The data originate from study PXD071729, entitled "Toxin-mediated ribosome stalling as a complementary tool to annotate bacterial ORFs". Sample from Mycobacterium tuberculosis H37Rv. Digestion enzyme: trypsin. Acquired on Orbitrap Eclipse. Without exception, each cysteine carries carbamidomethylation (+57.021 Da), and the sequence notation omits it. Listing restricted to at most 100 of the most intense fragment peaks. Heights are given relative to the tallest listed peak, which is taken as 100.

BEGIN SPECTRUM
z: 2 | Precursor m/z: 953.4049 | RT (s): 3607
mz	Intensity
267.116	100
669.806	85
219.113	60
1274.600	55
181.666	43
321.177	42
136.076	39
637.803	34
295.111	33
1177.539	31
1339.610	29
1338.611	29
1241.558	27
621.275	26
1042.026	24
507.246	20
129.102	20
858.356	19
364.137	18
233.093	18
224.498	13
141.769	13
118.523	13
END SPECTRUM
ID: YMSADPPSM[+15.9949]AAFNADSSK (confidence 90%)
Modified residues: oxidation on M9
Monoisotopic mass: 1904.7921 Da
Error: +1.7 ppm
Bonds covered: 6 of 17
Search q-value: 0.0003
Organism: Mycobacterium tuberculosis
Order not shown by the fragments: Y1-M2, S3-D5, P7-F12, A14-D15, S16-K18
Fragment matches: 129.102 = y1-H2O, 136.076 = imm(Y), 219.113 = int AF, 267.116 = a2, 295.111 = b2, 321.177 = y3, 364.137 = b3-H2O, 507.246 = y5, 621.275 = y6, 637.803 = y13-CH4SO++, 669.806 = y13++, 1241.558 = y12, 1274.600 = y13-CH4SO, 1338.611 = y13, 1339.610 = y13 M+1